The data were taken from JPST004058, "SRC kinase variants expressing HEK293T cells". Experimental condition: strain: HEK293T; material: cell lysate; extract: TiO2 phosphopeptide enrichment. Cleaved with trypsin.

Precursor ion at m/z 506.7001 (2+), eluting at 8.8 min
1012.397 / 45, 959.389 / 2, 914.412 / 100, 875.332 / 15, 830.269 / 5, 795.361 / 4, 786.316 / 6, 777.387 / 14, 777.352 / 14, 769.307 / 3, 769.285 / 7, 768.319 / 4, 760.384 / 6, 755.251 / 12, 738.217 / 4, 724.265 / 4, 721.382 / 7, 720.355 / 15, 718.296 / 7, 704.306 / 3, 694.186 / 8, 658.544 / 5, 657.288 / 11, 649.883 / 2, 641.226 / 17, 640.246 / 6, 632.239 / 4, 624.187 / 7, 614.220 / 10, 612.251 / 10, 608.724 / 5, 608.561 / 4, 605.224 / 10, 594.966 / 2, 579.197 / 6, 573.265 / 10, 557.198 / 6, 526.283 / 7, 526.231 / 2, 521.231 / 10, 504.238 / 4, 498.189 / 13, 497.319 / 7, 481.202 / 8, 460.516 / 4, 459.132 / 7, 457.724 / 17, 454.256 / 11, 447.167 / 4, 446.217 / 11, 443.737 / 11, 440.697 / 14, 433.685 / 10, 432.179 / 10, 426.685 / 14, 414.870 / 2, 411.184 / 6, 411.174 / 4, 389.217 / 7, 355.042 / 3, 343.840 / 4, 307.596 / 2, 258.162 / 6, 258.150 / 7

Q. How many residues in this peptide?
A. Peptide length = 8 residues.

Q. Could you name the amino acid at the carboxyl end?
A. Lysine, symbol K.

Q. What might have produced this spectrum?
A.
1. HGFS(ph)DNQK: almost certain

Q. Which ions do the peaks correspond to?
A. y2-NH3 at 258.150 | y3 at 389.217 | b4-H3PO4 at 411.174 | prec-NH3++ at 498.189 | y4 at 504.238 | y5-H3PO4 at 573.265 | b5 at 624.187 | b6-H3PO4 at 640.246 | b6 at 738.217 | b7-H3PO4 at 768.319 | y7-H3PO4 at 777.352 | y7 at 875.332 | prec at 1012.397